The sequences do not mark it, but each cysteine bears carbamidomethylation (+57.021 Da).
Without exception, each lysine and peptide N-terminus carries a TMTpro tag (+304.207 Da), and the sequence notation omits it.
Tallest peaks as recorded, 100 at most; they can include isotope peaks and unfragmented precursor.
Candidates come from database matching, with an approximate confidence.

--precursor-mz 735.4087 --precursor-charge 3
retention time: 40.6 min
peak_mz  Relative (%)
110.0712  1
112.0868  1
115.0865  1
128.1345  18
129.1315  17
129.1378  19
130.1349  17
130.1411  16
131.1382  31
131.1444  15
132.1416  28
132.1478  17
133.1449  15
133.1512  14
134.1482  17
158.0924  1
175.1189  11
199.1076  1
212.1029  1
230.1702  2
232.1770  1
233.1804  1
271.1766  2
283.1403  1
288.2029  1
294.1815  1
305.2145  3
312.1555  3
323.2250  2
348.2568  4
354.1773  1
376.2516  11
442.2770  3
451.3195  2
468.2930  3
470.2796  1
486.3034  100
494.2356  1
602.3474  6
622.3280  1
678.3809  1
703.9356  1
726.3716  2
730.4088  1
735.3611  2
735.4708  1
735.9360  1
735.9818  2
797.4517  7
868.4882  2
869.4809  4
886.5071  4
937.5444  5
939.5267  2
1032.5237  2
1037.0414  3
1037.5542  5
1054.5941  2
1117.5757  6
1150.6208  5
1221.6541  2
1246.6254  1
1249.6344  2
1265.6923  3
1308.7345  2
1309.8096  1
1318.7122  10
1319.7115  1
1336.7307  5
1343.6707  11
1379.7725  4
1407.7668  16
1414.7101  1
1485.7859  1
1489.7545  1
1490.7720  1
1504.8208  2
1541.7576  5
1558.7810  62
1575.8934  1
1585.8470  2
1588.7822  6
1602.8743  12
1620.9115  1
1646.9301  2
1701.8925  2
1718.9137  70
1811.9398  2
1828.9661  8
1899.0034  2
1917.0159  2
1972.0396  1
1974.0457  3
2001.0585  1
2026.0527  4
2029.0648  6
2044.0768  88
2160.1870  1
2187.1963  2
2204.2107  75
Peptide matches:
  APEQRPAPNAAPVDPTLR (99%)
Mass error: +0.4 ppm
Matched intensity: 71%
Bonds covered: 13 of 17
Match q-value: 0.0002
Protein: Parafibromin (Cdc73, Q4V8C8)
Position in protein: 264-281
Measured neutral mass: 2203.204 Da
Marked peaks: imm R-NH3 112.0868; tag reporter 128.1345; tag reporter 129.1315; tag reporter 129.1378; tag reporter 130.1349; tag reporter 130.1411; tag reporter 131.1382; tag reporter 131.1444; tag reporter 132.1416; tag reporter 132.1478; tag reporter 133.1449; tag reporter 133.1512; tag reporter 134.1482; y1-NH3 158.0924; y1 175.1189; int(PT) 199.1076; int(PN) 212.1029; y2-NH3 271.1766; int(APN) 283.1403; y2 288.2029; intact tag 305.2145; int(PVD) 312.1555; a1 348.2568; int(APNA) 354.1773; b1 376.2516; y4-H2O 468.2930; y4 486.3034; b3 602.3474; b4 730.4088; y7 797.4517; y8 868.4882; b5-NH3 869.4809; b5 886.5071; y9 939.5267; b7 1054.5941; y11 1150.6208; y12 1221.6541; b9 1265.6923; a10 1308.7345; y13 1318.7122; y13 iso1 1319.7115; b10 1336.7307; a11 1379.7725; b11 1407.7668; b12 1504.8208; y15 1602.8743; b14-NH3 1701.8925; b14 1718.9137; y17-NH3 1811.9398; y17 1828.9661; b16-H2O 1899.0034; b16 1917.0159; parent 2204.2107

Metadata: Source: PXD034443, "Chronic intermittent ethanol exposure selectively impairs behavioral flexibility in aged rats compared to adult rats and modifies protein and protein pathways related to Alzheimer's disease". Source organism: Rattus norvegicus. Sample details: material: hippocampus; time: aged (70 weeks old at start); tmt mix: ethanol gavage and water gavage rats; fraction: 16. Digest: trypsin. The experiment used Q Exactive HF as its mass spectrometer.